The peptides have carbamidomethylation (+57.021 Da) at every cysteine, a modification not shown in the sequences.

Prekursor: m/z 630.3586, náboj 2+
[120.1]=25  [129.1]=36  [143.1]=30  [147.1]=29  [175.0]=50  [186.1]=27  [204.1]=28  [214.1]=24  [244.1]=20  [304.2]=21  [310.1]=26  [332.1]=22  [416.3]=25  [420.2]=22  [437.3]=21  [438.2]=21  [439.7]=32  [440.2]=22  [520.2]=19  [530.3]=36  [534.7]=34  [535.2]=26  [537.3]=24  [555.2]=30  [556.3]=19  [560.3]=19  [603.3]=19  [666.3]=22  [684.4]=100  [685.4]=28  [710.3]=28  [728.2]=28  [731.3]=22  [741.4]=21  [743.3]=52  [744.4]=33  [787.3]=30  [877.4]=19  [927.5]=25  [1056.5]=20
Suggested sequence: NVAPHLVLPDGK, probability 99%
Modifications: none | Formula: C57H94N16O16 | Calculated monoisotopic mass: 1258.7034 Da | Precursor mass error: -0.6 ppm | Bond coverage: 7 of 11 | From protein: Methyltransferase type 11 (Tery_1479, Q115Q6) | Precursor neutral mass: 1258.703 Da
Ions assigned:
[120.1]=25[?]  [129.1]=36[y1-18]  [143.1]=30[?]  [147.1]=29[y1]  [175.0]=50[?]  [186.1]=27[a2 or y2-18]  [204.1]=28[y2]  [214.1]=24[b2]  [244.1]=20[?]  [304.2]=21[?]  [310.1]=26[?]  [332.1]=22[?]  [416.3]=25[y4]  [420.2]=22[?]  [437.3]=21[?]  [438.2]=21[?]  [439.7]=32[y8^2+]  [440.2]=22[?]  [520.2]=19[?]  [530.3]=36[?]  [534.7]=34[?]  [535.2]=26[?]  [537.3]=24[?]  [555.2]=30[?]  [556.3]=19[?]  [560.3]=19[?]  [603.3]=19[?]  [666.3]=22[?]  [684.4]=100[?]  [685.4]=28[?]  [710.3]=28[?]  [728.2]=28[?]  [731.3]=22[b7]  [741.4]=21[y7]  [743.3]=52[?]  [744.4]=33[?]  [787.3]=30[?]  [877.4]=19[?]  [927.5]=25[?]  [1056.5]=20[b10]

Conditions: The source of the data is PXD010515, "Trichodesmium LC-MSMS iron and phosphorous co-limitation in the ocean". The sample was obtained from Trichodesmium erythraeum IMS101. enzyme=trypsin. Recorded on Orbitrap Fusion. Low-resolution MS/MS; allow 0.5 m/z on fragment masses.